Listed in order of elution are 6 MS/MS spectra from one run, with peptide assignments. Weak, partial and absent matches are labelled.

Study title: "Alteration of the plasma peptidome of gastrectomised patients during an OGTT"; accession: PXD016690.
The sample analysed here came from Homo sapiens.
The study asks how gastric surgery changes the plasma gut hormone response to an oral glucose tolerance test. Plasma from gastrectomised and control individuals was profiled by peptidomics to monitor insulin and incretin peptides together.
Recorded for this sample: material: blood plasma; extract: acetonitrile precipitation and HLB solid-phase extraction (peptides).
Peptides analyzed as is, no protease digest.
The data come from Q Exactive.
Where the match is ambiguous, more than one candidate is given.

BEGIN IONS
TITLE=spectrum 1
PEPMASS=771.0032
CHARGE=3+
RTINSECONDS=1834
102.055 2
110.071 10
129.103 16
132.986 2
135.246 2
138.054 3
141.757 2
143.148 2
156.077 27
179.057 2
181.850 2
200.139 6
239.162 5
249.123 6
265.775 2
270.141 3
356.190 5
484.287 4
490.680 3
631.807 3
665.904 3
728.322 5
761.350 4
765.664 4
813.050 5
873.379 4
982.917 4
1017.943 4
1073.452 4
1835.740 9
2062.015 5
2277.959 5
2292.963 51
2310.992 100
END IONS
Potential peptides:
- EFAKTC(+57.02)VADESAENC(+57.02)DKSLH | fairly high, 90%
Fragment assignments: 156.077: y1 +H | 356.190: y3 +SL | 484.287: y4 +K | 873.379: y7 +NC(+57.02)D | 1073.452: y9 +AE | 1835.740: y16 | 1017.943: y18 2+ +AK | 102.055: a1 | 249.123: a2 | 2310.992: prec | 110.071: immonium H

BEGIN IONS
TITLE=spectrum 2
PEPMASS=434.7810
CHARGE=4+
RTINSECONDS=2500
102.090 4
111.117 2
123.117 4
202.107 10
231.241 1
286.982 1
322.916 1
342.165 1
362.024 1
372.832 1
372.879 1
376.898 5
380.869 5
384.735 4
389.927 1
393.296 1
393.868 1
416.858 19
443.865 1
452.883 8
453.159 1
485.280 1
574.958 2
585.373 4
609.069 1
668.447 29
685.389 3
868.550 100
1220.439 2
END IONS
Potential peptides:
- SLQRRVKSIPGLLRL | low, 60%
- none of these | low, 40%
Fragment assignments: 668.447: y6 | 485.280: b4 | 868.550: b7 +RVK

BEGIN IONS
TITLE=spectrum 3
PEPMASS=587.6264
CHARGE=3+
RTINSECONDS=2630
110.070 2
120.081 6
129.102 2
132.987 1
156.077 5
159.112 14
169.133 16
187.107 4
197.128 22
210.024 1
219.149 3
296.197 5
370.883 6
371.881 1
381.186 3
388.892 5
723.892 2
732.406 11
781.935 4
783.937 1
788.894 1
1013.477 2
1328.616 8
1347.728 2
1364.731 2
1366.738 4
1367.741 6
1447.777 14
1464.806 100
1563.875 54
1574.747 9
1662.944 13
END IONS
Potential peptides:
- SVFVDSLTKATC(+57.02)APQH | fairly high, 90%
Fragment assignments: 156.077: y1 +H | 381.186: y3 +PQ | 1013.477: y9 | 1328.616: y12 +DSL | 1574.747: y14 +FV | 187.107: b2 +SV | 159.112: a2 | 110.070: immonium H | 120.081: immonium F

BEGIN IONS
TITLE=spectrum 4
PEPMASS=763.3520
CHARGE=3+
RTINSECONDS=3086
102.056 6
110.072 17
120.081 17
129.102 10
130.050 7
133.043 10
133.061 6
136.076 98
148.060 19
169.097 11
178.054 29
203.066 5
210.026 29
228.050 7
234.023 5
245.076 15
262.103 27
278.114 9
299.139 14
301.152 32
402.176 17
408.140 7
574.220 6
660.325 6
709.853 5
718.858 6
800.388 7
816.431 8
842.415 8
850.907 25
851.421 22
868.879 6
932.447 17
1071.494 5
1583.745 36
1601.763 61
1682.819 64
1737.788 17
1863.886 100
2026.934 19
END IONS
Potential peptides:
- TYHGDSDLQLDRISVYYNE | fairly high, 90%
Fragment assignments: 148.060: y1 +E | 262.103: y2 +N | 402.176: b3 +TYH | 574.220: b5 +GD | 1601.763: b14 | 850.907: b15 2+ +V | 1863.886: b16 +Y | 932.447: b16 2+ | 2026.934: b17 +Y | 130.050: y1-H2O | 245.076: y2-NH3 | 408.140: y3-NH3 | 1583.745: b14-H2O | 1682.819: b15-H2O | 203.066: int(DS) | 278.114: int(YN) | 102.056: immonium E | 110.072: immonium H | 136.076: immonium Y

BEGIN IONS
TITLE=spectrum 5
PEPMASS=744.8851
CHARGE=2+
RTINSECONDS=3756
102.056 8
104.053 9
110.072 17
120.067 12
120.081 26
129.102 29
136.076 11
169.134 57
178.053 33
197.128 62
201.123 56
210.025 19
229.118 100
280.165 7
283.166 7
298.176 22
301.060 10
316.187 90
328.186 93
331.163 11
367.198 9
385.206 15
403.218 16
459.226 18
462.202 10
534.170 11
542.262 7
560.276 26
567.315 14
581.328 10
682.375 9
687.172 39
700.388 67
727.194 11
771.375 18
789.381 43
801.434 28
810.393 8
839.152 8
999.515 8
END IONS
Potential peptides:
- DIVMTQTPLSSPVT | high, 99%
Fragment assignments: 120.067: y1 +T | 316.187: y3 +PV | 403.218: y4 +S | 700.388: y7 +PLS | 801.434: y8 +T | 229.118: b2 +DI | 328.186: b3 +V | 459.226: b4 +M | 560.276: b5 +T | 789.381: b7 +QT | 999.515: b9 +PL | 102.056: y1-H2O | 298.176: y3-H2O | 385.206: y4-H2O | 682.375: y7-H2O | 542.262: b5-H2O | 771.375: b7-H2O | 201.123: a2 | 169.134: int(PV-CO) | 197.128: int(PV) | 331.163: int(TQT) | 462.202: int(MTQT) | 581.328: int(PLSSPV) | 104.053: immonium M

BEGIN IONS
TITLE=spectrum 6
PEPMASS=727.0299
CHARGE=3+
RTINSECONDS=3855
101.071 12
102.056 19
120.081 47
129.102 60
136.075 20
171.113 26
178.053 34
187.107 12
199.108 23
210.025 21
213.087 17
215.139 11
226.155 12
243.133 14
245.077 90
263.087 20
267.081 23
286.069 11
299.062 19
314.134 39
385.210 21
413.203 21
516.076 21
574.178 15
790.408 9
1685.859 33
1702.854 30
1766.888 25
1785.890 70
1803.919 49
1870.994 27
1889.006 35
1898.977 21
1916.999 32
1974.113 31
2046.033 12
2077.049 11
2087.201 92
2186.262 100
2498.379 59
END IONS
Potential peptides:
- TPDVSSALDKLKEFGNTLED | fairly high, 90%
Fragment assignments: 263.087: y2 +ED | 1766.888: y16 | 199.108: b2 +TP | 314.134: b3 +D | 413.203: b4 +V | 1702.854: b16 | 1803.919: b17 +T | 1916.999: b18 +L | 2046.033: b19 +E | 245.077: y2-H2O | 1685.859: b16-NH3 | 1785.890: b17-H2O | 1898.977: b18-H2O | 171.113: a2 | 385.210: a4 | 1889.006: a18 | 187.107: int(VS) | 213.087: int(PD) | 215.139: int(TL) | 243.133: int(LE) | 102.056: immonium E | 120.081: immonium F